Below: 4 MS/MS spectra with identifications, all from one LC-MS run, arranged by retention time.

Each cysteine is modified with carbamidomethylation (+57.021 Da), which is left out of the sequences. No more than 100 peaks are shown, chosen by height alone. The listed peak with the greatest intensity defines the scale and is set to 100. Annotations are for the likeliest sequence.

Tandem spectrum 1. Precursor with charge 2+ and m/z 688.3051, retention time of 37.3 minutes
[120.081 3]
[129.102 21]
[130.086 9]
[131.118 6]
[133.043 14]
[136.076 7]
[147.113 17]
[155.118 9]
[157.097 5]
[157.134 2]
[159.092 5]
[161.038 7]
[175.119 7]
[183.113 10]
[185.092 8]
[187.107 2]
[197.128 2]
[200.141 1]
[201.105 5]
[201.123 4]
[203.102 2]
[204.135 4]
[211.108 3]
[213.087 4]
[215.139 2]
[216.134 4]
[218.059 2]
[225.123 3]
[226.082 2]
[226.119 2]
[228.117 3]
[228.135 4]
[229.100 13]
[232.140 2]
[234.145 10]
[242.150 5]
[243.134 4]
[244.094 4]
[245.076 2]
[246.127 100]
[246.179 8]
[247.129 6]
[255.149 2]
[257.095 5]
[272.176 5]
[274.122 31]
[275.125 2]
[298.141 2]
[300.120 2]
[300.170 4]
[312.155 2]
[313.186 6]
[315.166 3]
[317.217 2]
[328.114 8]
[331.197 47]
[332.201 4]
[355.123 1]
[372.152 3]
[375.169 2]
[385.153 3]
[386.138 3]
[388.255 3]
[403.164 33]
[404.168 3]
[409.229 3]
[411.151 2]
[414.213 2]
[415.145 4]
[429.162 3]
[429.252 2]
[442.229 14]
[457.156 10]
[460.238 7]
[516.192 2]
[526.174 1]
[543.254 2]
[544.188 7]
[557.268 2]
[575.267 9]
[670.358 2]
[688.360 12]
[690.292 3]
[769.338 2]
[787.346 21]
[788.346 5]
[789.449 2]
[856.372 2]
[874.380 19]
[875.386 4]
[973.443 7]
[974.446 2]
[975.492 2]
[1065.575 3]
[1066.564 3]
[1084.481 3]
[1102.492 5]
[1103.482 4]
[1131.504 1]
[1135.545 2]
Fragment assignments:
246.127 → a2+
331.197 → y3+
403.164 → b3+
274.122 → b2+
787.346 → y7+
129.102 → y1-H2O+
874.380 → y8+
147.113 → y1+
133.043 → a1+
442.229 → y4-H2O+
457.156 → int(PDDE)
234.145 → y2+
130.086 → y1-NH3+
575.267 → y5+
328.114 → int(PDD)
185.092 → int(SP)
973.443 → y9+
460.238 → y4+
313.186 → y3-H2O+
247.129 → a2+ isotope
1102.492 → y10+
788.346 → y7+ isotope
157.097 → int(SP-CO)
875.386 → y8+ isotope
332.201 → y3+ isotope
415.145 → int(SPDD)
216.134 → y2-H2O+
243.134 → int(LE)
213.087 → int(PD)
385.153 → b3-H2O+
690.292 → y6+
404.168 → b3+ isotope
225.123 → int(LE-H2O)
429.162 → int(DEPS)
1084.481 → y10-H2O+
215.139 → int(LE-CO)
769.338 → y7-H2O+
245.076 → int(DE)
856.372 → y8-H2O+
275.125 → b2+ isotope
300.120 → int(SPD)
974.446 → y9+ isotope
187.107 → int(VS)
375.169 → a3+
Sequence: CLEVSPDDEPSK (prob. 99%)
Cleavages seen: 10 of 11 | Precursor neutral mass: 1374.596 Da
Looks chimeric with: LQCGEGTGSVALGK (2+), giving y2+ 204.135, b2+ 242.150, y3+ 317.217, y4+ 388.255, y9+ 789.449, y12+ 1135.545

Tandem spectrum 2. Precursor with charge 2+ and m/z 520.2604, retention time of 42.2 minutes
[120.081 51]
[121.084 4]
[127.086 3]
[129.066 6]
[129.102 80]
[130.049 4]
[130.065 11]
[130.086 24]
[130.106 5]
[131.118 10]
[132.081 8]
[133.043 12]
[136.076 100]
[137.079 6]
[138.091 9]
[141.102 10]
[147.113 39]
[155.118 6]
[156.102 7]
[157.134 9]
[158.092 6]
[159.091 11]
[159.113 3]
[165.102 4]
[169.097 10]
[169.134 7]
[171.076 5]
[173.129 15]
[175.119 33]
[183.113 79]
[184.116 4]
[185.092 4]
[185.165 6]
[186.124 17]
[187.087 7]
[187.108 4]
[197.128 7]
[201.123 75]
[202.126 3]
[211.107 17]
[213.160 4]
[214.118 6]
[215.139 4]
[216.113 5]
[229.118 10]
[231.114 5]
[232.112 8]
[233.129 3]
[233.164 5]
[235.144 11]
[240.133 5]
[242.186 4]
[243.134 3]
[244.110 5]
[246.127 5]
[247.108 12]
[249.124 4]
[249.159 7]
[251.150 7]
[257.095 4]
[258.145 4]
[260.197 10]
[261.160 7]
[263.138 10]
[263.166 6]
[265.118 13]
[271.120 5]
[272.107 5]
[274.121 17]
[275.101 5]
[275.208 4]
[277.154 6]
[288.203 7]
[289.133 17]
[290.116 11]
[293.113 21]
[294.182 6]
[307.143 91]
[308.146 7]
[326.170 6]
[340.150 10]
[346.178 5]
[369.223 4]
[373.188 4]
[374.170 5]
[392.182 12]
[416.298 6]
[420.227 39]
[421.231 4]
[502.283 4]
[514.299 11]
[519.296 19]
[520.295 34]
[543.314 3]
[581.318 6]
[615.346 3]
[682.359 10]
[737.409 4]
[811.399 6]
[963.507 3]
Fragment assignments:
136.076 → Imm-Y
307.143 → y2+
129.102 → y1-H2O+
201.123 → a2+
147.113 → y1+
420.227 → y3+
130.086 → y1-NH3+
289.133 → y2-H2O+
211.107 → b2-H2O+
392.182 → int(VEY)
133.043 → Imm-C(cam)
290.116 → y2-NH3+
229.118 → b2+
682.359 → y5+
340.150 → b3-H2O+
308.146 → y2+ isotope
811.399 → y6+
137.079 → Imm-Y isotope
374.170 → int(VEY-H2O)
373.188 → int(VIC)
421.231 → y3+ isotope
202.126 → a2+ isotope
Sequence: EVEYVICK (prob. 98%)
Cleavages seen: 5 of 7 | Precursor neutral mass: 1038.506 Da

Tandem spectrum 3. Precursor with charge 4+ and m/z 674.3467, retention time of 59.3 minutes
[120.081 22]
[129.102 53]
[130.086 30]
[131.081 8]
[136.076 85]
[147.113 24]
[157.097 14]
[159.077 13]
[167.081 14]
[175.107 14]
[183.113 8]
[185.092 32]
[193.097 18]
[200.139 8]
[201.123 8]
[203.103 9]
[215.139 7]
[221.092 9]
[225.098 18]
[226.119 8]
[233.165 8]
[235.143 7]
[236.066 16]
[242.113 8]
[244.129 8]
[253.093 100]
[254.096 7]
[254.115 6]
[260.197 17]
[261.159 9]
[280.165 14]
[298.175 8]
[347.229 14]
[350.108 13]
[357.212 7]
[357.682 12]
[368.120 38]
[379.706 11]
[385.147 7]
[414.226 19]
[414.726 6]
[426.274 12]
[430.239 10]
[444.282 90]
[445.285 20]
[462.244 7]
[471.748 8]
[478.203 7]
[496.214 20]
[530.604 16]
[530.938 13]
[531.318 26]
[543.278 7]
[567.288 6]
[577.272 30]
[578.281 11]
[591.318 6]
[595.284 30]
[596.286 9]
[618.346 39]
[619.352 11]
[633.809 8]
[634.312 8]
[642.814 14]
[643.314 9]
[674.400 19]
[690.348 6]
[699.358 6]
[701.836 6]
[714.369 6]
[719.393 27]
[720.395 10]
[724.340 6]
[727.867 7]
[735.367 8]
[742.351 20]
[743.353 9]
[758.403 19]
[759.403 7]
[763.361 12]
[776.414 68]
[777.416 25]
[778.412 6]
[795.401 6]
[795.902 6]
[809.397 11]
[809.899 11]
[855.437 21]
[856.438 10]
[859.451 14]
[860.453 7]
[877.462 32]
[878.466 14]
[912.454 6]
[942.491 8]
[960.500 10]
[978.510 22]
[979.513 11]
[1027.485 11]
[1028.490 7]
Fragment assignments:
253.093 → b2+
444.282 → y4+
136.076 → Imm-Y
776.414 → y8+
129.102 → y1-H2O+
618.346 → y6+
368.120 → b3+
185.092 → int(SP)
877.462 → y9+
595.284 → b5+
130.086 → y1-NH3+
577.272 → b5-H2O+
719.393 → y7+
531.318 → y5+
777.416 → y8+ isotope
147.113 → y1+
120.081 → Imm-F
978.510 → y10+
855.437 → b7+
742.351 → b6+
445.285 → y4+ isotope
496.214 → b4+
758.403 → y8-H2O+
225.098 → a2+
193.097 → int(GY-CO)
260.197 → y2+
347.229 → y3+
167.081 → int(SP-H2O)
878.466 → y9+ isotope
175.107 → int(TT-CO)
859.451 → y9-H2O+
642.814 → b11++
157.097 → int(SP-CO)
280.165 → int(PSL-H2O)
350.108 → b3-H2O+
159.077 → int(TG)
426.274 → y4-H2O+
809.397 → b14++
809.899 → b14++ isotope
578.281 → b5-H2O+ isotope
1027.485 → b9+
379.706 → y8-H2O++
979.513 → y10+ isotope
619.352 → y6+ isotope
856.438 → b7+ isotope
720.395 → y7+ isotope
960.500 → y10-H2O+
203.103 → int(TT)
596.286 → b5+ isotope
261.159 → int(FL)
643.314 → b11++ isotope
221.092 → int(GY)
743.353 → b6+ isotope
201.123 → int(VT)
244.129 → int(DK)
298.175 → int(PSL)
633.809 → b11-H2O++
183.113 → int(VT-H2O)
634.312 → b11-H2O++ isotope
233.165 → int(FL-CO)
131.081 → int(TG-CO)
254.096 → b2+ isotope
478.203 → b4-H2O+
759.403 → y8-H2O+ isotope
1028.490 → b9+ isotope
727.867 → b13++
860.453 → y9-H2O+ isotope
724.340 → b6-H2O+
912.454 → b8+
690.348 → b12-H2O++
567.288 → a5+
699.358 → b12++
Sequence: DHDKVFLGDKEIGYVTTGTSSPSLK (prob. 99%)
Cleavages seen: 22 of 24 | Precursor neutral mass: 2693.358 Da

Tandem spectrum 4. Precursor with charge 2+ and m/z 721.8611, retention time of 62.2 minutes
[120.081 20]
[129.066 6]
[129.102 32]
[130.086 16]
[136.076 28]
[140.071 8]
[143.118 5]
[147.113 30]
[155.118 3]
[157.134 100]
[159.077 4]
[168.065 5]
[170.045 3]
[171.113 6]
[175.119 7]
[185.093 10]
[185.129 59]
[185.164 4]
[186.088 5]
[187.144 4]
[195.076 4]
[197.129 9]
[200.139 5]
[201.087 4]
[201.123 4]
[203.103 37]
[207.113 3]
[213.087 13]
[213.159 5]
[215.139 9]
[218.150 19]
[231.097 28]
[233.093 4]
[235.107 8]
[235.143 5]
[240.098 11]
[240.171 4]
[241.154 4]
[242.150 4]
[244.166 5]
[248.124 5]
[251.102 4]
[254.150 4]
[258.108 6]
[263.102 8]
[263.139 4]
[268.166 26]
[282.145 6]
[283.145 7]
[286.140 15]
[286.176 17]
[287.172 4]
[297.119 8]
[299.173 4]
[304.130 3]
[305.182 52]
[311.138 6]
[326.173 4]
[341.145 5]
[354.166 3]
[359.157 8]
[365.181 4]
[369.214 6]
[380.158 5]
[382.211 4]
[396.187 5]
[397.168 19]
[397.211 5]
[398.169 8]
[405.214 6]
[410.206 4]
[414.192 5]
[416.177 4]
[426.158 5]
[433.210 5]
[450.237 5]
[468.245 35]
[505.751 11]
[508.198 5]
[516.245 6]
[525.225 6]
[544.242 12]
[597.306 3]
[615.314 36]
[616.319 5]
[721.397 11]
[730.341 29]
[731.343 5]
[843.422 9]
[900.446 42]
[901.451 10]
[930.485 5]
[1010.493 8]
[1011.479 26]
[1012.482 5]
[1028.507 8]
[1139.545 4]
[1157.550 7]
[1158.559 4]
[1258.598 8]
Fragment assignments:
157.134 → a2+
185.129 → b2+
305.182 → y3+
900.446 → y8+
203.103 → int(TE-CO)
615.314 → y5+
468.245 → y4+
129.102 → y1-H2O+
147.113 → y1+
730.341 → y6+
231.097 → int(TE)
136.076 → Imm-Y
1011.479 → y9-NH3+
268.166 → b3-H2O+
120.081 → Imm-F
218.150 → y2+
286.176 → b3+
130.086 → y1-NH3+
286.140 → int(GLD)
213.087 → int(TE-H2O)
240.098 → int(EQ-H2O)
505.751 → y9-H2O++
901.451 → y8+ isotope
197.129 → int(LT-H2O)
843.422 → y7+
215.139 → int(LT)
1028.507 → y9+
359.157 → int(TEQ)
1010.493 → y9-H2O+
398.169 → int(FYS)
235.107 → int(DF-CO)
1258.598 → y11+
263.102 → int(DF)
283.145 → int(FY-CO)
1157.550 → y10+
311.138 → int(FY)
171.113 → int(GL)
258.108 → int(EQ)
1012.482 → y9-NH3+ isotope
341.145 → int(TEQ-H2O)
200.139 → y2-H2O+
380.158 → int(FYS-H2O)
433.210 → int(GLDF)
397.211 → b4-H2O+
450.237 → y4-H2O+
616.319 → y5+ isotope
186.088 → int(QG)
731.343 → y6+ isotope
143.118 → int(GL-CO)
287.172 → y3-H2O+
159.077 → int(SA)
233.093 → int(YS-H2O)
201.123 → y2-NH3+
251.102 → int(YS)
1158.559 → y10+ isotope
1139.545 → y10-H2O+
187.144 → int(LT-CO)
416.177 → int(TEQG)
299.173 → int(QGL)
597.306 → y5-H2O+
Sequence: ALTEQGLDFYSAK (prob. 99%)
Cleavages seen: 11 of 12 | Precursor neutral mass: 1441.708 Da

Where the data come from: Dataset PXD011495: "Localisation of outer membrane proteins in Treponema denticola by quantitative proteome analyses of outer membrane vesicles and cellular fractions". Taxon: Treponema denticola ATCC 35405. Experimental condition: strain: ATCC 35405. The sample was digested using trypsin. Run on Q Exactive.